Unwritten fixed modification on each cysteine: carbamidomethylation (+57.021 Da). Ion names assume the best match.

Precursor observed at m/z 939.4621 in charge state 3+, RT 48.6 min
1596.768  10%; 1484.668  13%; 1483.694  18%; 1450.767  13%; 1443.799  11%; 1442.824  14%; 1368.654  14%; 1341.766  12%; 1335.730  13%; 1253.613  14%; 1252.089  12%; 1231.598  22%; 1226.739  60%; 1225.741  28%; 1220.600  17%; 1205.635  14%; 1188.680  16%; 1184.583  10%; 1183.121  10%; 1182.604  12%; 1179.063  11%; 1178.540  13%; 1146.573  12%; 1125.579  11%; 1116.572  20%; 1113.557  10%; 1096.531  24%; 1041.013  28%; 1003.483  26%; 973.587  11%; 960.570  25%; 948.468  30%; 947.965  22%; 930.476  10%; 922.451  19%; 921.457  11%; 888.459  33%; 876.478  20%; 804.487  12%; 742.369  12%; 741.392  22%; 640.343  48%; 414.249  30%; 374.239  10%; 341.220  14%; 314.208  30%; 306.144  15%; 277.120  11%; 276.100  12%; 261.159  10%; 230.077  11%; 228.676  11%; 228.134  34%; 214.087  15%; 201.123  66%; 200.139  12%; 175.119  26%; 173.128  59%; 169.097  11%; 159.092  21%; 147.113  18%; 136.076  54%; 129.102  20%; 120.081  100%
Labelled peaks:
175.119 y1
414.249 y4
640.343 y6
741.392 y7
888.459 y8
1003.483 y9
1116.572 y10
1231.598 y11
1368.654 y12
1483.694 y13
1596.768 y14
947.965 y17++
1041.013 y18++
1252.089 y21++
201.123 b2
314.208 b3
922.451 b7
1220.600 b10
1096.531 y19-NH3++
173.128 a2
169.097 internal PA
261.159 internal LF
276.100 internal M[Oxidation]Q
120.081 immonium F
159.092 immonium W
948.468 y17++ isotope
Potential peptides: {"SLLFM[Oxidation]QWGQLLDHDLDFTPEPAAR": 0.99}
Mods: oxidation on M5; Chemical formula: C128H190N32O38S; Theoretical neutral mass: 2815.3640 Da; Explained intensity: 54%; Precursor neutral mass: 2815.364 Da; Residues whose order the peaks leave open: S1-L2, F4-Q6, G8-L10, P19-E20, P21-A23

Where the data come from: The proteins were cleaved with trypsin. MS/MS on Q Exactive HF, fragmentation by HCD.